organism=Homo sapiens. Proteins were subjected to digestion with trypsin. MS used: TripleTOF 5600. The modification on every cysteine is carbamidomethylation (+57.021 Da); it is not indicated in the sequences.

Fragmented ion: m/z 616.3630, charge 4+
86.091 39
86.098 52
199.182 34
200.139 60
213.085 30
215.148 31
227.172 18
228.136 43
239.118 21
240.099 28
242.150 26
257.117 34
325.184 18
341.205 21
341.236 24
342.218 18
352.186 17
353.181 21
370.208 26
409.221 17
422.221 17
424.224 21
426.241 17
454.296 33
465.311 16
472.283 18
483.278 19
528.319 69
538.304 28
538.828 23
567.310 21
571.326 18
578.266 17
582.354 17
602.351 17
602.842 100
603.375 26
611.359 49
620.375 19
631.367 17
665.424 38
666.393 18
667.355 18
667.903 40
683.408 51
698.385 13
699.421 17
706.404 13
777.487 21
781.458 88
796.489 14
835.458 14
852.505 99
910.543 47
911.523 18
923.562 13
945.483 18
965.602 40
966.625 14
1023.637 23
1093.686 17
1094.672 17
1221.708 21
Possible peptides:
  GALRTLSLLAAQGLWAQTSVLHR (90%)
Chemical formula: C110H184N34O30 | Error: +12.6 ppm | Intensity explained: 15% | Backbone bonds with an ion: 6 of 22 | From protein: NACHT, LRR and PYD domains-containing protein 2 (NLRP2, Q9NX02) | Position in protein: 445-467 | Taxon: Homo sapiens | Neutral mass: 2461.423 Da
Ions assigned: 86.098 [imm(L/I)]; 242.150 [b3]; 341.205 [b7-H2O^2+]; 454.296 [b9-H2O^2+]; 611.359 [y5]; 683.408 [b14^2+]; 698.385 [y12^2+]; 699.421 [b7]; 911.523 [y8]